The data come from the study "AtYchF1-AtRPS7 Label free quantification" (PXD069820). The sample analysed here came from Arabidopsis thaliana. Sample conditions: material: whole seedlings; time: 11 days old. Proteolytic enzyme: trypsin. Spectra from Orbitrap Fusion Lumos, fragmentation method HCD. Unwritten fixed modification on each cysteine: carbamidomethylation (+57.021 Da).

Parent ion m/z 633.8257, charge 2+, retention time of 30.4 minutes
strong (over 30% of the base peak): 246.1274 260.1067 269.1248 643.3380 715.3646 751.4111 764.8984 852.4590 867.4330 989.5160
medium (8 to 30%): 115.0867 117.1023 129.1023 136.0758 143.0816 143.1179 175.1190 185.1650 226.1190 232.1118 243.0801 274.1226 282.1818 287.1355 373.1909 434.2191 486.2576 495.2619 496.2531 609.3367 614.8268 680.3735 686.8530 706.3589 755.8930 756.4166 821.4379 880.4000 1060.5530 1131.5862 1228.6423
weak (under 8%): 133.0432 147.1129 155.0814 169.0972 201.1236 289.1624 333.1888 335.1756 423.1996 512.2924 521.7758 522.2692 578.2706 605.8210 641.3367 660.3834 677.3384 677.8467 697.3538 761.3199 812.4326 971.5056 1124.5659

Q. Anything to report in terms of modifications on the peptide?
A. Yes. To report: carbamylation on the N-terminus.

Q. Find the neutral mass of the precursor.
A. Evaluating 2 × (m/z − 1.00728) gives 1265.637 Da.

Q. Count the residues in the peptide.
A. A total of 11 residues.

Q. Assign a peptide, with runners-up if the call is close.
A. [Carbamyl]-VSGIPEEHLSR [probable]

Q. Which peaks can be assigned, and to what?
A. 867.4330 = y7, 269.1248 = b3-H2O, 434.2191 = y7++, 287.1355 = b3, 175.1190 = y1, 143.0816 = b1, 115.0867 = a1, 641.3367 = y5, 1124.5659 = y10, 512.2924 = y4